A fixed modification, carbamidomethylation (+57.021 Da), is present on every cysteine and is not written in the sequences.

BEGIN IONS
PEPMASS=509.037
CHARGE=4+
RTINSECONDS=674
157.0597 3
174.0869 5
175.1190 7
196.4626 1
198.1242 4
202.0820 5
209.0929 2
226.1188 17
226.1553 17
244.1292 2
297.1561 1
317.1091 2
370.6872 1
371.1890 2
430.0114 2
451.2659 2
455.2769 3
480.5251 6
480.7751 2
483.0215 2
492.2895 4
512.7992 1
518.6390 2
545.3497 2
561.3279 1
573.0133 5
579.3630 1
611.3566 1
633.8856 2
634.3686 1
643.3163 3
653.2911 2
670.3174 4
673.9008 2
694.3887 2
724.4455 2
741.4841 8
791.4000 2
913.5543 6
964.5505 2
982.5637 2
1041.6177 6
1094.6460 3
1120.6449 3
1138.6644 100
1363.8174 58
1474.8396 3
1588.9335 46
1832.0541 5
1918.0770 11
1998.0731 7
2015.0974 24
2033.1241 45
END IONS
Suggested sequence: NSDKPQPKPQATPVTLRR (confidence 0.99)
PTMs: none
Elemental formula: C87H149N29O27
Theoretical neutral mass: 2032.1178 Da
Share of listed intensity explained: 81%
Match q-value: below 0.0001
Source protein: NmrA-like domain-containing protein (SMACR_06926, A0A8S8ZX20)
Location: 283-300
Order not shown by the fragments: P5-Q6, A11-V14, T15-R17
Assignments:
- 174.0869: a2+
- 175.1190: y1+
- 198.1242: PQ-CO internal
- 202.0820: b2+
- 226.1188: PQ internal
- 226.1553: KP internal
- 244.1292: DK internal
- 297.1561: PQA internal
- 317.1091: b3+
- 430.0114: y15++++
- 451.2659: KPQP internal
- 455.2769: y12+++
- 480.5251: y17++++
- 480.7751: y17++++ isotope
- 512.7992: y9-NH3++
- 545.3497: y4+
- 561.3279: y10-NH3++
- 573.0133: y15+++
- 611.3566: y16+++
- 633.8856: y11++
- 653.2911: b6-NH3+
- 670.3174: b6+
- 673.9008: y12-NH3++
- 724.4455: y6-NH3+
- 913.5543: y8+
- 1041.6177: y9+
- 1138.6644: y10+
- 1363.8174: y12+
- 1474.8396: y13-NH3+
- 1588.9335: y14+
- 1832.0541: y16+
- 2033.1241: p+

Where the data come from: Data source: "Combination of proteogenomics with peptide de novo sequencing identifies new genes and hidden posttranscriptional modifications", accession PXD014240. Organism: Sordaria macrospora. Sample conditions: strain: R19027 (wild type); genotype: wild type; genome: PRJNA391581; material: mycelium; time: 7 days; medium: BMM liquid medium; method: trypsin digestion, pH 8. Proteins were proteolysed with trypsin.